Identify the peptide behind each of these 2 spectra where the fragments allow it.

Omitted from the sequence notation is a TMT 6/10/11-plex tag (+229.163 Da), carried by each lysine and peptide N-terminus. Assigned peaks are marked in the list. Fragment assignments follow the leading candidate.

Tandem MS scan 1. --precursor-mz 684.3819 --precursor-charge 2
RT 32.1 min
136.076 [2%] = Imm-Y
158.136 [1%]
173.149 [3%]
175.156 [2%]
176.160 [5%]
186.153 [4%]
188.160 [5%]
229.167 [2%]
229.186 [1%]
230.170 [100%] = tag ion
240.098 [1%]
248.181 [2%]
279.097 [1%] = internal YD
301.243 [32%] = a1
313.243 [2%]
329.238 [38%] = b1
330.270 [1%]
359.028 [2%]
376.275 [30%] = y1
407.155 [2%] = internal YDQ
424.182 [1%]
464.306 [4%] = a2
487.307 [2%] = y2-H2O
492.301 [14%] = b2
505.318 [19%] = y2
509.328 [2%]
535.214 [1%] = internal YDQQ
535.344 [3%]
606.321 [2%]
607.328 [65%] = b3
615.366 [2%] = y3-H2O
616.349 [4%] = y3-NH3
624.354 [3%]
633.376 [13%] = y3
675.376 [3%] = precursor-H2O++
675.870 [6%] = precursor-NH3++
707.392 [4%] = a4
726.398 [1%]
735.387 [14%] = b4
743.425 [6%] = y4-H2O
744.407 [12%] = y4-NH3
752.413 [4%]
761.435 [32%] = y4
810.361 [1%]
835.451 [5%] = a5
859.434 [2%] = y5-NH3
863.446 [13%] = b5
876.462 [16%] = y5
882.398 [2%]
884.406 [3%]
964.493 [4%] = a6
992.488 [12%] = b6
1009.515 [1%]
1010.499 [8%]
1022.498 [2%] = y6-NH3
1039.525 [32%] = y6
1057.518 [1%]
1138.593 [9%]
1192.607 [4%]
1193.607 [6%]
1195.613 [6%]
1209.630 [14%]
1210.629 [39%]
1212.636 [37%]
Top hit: VYDQQEK 0.75 / another sequence or form 0.25

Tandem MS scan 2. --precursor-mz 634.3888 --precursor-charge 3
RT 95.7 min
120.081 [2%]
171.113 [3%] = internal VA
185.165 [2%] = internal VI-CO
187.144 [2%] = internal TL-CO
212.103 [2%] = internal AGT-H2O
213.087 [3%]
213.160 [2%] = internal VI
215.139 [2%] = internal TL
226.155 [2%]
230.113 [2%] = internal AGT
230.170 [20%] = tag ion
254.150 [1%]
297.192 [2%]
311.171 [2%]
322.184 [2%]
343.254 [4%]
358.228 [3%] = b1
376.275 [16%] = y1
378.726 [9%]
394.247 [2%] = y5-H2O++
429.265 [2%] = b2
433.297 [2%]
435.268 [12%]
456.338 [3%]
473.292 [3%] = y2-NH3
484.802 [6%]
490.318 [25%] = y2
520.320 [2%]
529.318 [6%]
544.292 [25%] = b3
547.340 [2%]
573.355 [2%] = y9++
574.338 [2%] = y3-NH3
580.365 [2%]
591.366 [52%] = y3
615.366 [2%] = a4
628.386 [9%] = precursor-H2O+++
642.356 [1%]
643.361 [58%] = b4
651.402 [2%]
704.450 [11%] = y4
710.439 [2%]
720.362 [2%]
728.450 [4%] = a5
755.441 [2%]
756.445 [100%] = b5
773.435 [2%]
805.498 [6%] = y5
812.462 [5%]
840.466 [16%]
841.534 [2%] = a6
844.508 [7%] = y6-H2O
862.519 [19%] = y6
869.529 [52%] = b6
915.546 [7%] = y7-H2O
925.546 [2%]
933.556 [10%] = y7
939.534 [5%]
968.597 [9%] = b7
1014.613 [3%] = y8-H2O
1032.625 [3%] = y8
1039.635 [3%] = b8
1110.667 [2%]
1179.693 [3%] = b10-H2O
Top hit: QADVIIVAGTLTNK 0.50 / QADVLIVAGTLTNK 0.50

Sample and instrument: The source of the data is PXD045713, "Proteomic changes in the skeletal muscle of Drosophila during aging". Sample species: Drosophila melanogaster. Recorded for this sample: run type: fraction series; strain: w1118; material: thorax (skeletal muscle), male; mixed conditions: age 1 week and 8 weeks; fraction: 10. Digestion enzyme: trypsin. MS2 spectra: HCD, acquired on Orbitrap Fusion.